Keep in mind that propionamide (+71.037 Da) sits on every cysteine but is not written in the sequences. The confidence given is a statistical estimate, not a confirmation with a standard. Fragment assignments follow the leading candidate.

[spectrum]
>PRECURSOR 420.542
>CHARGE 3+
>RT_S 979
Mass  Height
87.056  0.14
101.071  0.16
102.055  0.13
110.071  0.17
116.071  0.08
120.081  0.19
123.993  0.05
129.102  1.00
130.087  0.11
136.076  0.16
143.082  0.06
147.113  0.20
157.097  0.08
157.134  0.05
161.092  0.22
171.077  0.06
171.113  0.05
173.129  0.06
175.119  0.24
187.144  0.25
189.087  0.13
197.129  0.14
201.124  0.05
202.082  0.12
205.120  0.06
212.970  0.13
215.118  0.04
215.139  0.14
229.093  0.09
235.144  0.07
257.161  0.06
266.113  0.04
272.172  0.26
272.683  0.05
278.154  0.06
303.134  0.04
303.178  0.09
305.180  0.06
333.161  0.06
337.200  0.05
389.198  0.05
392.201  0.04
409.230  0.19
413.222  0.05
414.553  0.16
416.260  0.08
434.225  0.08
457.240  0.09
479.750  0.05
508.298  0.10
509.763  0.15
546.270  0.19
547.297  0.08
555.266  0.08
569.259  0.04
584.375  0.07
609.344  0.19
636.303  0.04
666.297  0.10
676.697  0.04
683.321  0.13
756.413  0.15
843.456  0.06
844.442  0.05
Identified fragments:
y(1) 175.119
y(2) 272.172
y(3) 409.230
y(3)^2 205.120
y(4) 508.298
y(5) 609.344
y(5)^2 305.180
y(6) 756.413
y(7) 843.456
b(2) 189.087
b(3) 303.134
y(3)-17 392.201
y(7)-18^2 413.222
b(2)-18 171.077
a(2) 161.092
N immonium 87.056
H immonium 110.071
F immonium 120.081
Match: TSNNSFTVHPR (confidence 99%)
Molecular formula: C53H82N18O18
Bond coverage: 9 of 10
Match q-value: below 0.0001

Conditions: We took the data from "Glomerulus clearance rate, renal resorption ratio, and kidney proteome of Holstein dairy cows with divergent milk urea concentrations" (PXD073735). The specimen is from Bos taurus. Conditions of this sample: strain: German Holstein; material: kidney cortex and medulla; medium: total mixed ration, 15% crude protein. Proteins were proteolysed with trypsin. Run on Q Exactive HF.